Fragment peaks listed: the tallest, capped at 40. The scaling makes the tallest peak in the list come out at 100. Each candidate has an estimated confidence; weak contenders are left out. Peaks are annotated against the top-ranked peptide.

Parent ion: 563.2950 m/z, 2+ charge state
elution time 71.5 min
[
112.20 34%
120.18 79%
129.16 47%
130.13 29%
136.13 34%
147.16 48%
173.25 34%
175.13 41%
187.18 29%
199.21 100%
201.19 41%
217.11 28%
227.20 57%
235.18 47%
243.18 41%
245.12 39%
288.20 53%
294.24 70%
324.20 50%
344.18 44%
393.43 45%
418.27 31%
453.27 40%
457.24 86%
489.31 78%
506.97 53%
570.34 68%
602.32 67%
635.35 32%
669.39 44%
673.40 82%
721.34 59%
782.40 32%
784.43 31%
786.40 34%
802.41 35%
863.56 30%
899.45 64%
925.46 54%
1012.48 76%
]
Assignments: no ion series assigned
Peptide call: no peptide assigned

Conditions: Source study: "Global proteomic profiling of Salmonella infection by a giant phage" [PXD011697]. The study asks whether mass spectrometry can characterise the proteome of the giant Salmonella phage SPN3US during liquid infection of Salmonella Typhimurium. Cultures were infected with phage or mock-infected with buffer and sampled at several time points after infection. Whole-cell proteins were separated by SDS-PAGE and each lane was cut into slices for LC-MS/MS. Recorded for this sample: organism: Salmonella enterica serovar Typhimurium; material: cells; medium: M9CA medium with glucose. Proteolysis was carried out with trypsin. Instrument | Orbitrap Fusion Lumos. MS2 resolution: low (0.5 m/z tolerance).